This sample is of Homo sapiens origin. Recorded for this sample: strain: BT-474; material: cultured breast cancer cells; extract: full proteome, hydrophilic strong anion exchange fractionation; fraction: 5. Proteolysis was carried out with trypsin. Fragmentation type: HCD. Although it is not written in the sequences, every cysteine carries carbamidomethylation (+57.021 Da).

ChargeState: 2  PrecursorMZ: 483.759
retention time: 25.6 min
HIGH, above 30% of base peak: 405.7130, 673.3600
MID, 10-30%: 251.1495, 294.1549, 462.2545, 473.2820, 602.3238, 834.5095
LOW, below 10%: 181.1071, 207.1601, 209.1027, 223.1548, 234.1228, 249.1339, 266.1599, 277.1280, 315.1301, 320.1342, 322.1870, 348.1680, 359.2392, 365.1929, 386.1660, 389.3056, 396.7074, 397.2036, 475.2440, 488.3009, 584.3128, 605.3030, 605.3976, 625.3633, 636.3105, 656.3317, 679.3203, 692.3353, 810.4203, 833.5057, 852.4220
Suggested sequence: [Carbamyl]-IHAENAIR
Match confidence: 99%
Mods: carbamylation on the N-terminus
Calculated mass: 965.5043 Da
Matched intensity: 72%
Bonds covered: 6 of 7
Source protein: Charged multivesicular body protein 1b (CHMP1B, Q7LBR1)
Taxon: Homo sapiens
Annotation:
- internal HA-CO, 181.1071
- internal HA, 209.1027
- a2+, 266.1599
- b2+, 294.1549
- internal AEN, 315.1301
- y3+, 359.2392
- b3+, 365.1929
- internal AENA, 386.1660
- y7-NH3++, 397.2036
- y7++, 405.7130
- y4+, 473.2820
- precursor-NH3++, 475.2440
- y5-H2O+, 584.3128
- y5+, 602.3238
- y6-NH3+, 656.3317
- y6+, 673.3600
- b6+, 679.3203
- y7+, 810.4203